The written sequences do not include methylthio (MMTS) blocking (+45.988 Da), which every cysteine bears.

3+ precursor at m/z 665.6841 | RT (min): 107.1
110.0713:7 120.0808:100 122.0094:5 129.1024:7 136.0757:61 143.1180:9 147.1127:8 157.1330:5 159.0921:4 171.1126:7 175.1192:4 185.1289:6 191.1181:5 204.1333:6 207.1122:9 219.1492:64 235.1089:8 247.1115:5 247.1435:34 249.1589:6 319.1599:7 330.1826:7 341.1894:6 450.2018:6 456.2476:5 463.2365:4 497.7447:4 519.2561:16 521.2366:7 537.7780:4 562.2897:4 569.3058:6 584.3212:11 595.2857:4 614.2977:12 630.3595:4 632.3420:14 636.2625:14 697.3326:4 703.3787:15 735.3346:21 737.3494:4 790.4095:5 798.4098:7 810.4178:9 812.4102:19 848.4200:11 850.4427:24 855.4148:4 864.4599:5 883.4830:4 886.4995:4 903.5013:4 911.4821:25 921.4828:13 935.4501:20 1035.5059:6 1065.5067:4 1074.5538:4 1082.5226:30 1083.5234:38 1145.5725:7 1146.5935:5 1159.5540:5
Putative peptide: IIHGYPMVYAFALGWEK
Match probability: 99%
Modified residues: none | Elemental formula: C98H139N21O22S | Error: +9.0 ppm | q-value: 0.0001 | Taxon: Rattus norvegicus | Precursor neutral mass: 1994.030 Da
Peak assignments: imm. F = 120.0808, imm. Y = 136.0757, b(8) = 911.4821, y(7) = 850.4427, b(7) = 812.4102, y(4) = 519.2561, y(6) = 703.3787, y(5) = 632.3420, y(8) = 921.4828, b(5) = 584.3212, int(YA-28) = 207.1122, int(LG-28) = 143.1180, y(1) = 147.1127, int(YA) = 235.1089, int(LG) = 171.1126, b(10) = 1145.5725, imm. H = 110.0713, y(1)-18 = 129.1024, b(6)^2 = 341.1894, int(AL) = 185.1289, int(AL-28) = 157.1330, b(8)^2 = 456.2476, imm. W = 159.0921, b(9)^2 = 537.7780, a(8) = 883.4830, b(9) = 1074.5538

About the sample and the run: The sample under study is from Rattus norvegicus. Recorded for this sample: strain: BXH6 recombinant inbred; material: liver; genotype: Tuft1 nonsense mutant. Proteolytic enzyme: trypsin. Acquisition: HCD on Orbitrap Exploris 480.